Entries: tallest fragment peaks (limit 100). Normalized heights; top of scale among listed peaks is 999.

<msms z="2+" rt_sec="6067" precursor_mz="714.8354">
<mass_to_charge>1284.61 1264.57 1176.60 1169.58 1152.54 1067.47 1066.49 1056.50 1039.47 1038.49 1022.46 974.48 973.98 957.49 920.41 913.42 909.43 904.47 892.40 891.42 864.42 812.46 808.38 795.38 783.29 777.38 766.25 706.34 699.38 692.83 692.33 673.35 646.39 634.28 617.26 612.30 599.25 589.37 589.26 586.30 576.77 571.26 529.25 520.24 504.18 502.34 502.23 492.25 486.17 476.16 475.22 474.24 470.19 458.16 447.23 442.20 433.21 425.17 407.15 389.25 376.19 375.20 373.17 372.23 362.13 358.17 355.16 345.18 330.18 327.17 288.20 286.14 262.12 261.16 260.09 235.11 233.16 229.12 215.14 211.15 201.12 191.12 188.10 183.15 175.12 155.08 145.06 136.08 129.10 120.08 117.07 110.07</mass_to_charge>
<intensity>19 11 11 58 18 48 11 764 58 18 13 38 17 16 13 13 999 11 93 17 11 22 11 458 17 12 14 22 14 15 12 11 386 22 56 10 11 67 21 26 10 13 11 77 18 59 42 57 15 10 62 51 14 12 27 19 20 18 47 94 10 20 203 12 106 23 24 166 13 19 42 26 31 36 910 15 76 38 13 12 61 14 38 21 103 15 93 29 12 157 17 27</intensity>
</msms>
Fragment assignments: 175.12 is y1+ +R, 288.20 is y2+ +I, 389.25 is y3+ +T, 502.34 is y4+ +L, 589.37 is y5+ +S, 646.39 is y6+ +G, 795.38 is y7+ +C[Methylthio], 909.43 is y8+ +N, 1056.50 is y9+ +F, 1169.58 is y10+ +L, 1284.61 is y11+ +D, 145.06 is b2+ +SG, 260.09 is b3+ +D, 373.17 is b4+ +L, 520.24 is b5+ +F, 634.28 is b6+ +N, 783.29 is b7+ +C[Methylthio], 372.23 is y3-NH3+, 777.38 is y7-H2O+, 891.42 is y8-H2O+, 892.40 is y8-NH3+, 1038.49 is y9-H2O+, 1039.47 is y9-NH3+, 355.16 is b4-H2O+, 502.23 is b5-H2O+, 617.26 is b6-NH3+, 766.25 is b7-NH3+, 117.07 is a2+, 345.18 is a4+, 492.25 is a5+, 201.12 is internal SL, 215.14 is internal LT, 229.12 is internal DL, 233.16 is internal LF-CO, 261.16 is internal LF, 262.12 is internal FN, 286.14 is internal GDL, 375.20 is internal LFN, 433.21 is internal GDLF, 120.08 is immonium F
Peptide candidates:
#1 SGDLFNC[Methylthio]GSLTIR (99%)
Chemical formula: C59H97N17O20S2
Calculated monoisotopic mass: 1427.6537 Da
Bond coverage: 11 of 12
Species: Rattus norvegicus
Measured neutral mass: 1427.656 Da

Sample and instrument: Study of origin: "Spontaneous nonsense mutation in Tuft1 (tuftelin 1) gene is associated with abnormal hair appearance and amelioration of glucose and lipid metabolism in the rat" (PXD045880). Species sampled: Rattus norvegicus. Conditions of this sample: strain: BXH6 recombinant inbred; material: liver; genotype: wild type. Enzyme used for proteolysis: trypsin. Tandem mass spectra were obtained on Orbitrap Exploris 480 by means of HCD fragmentation.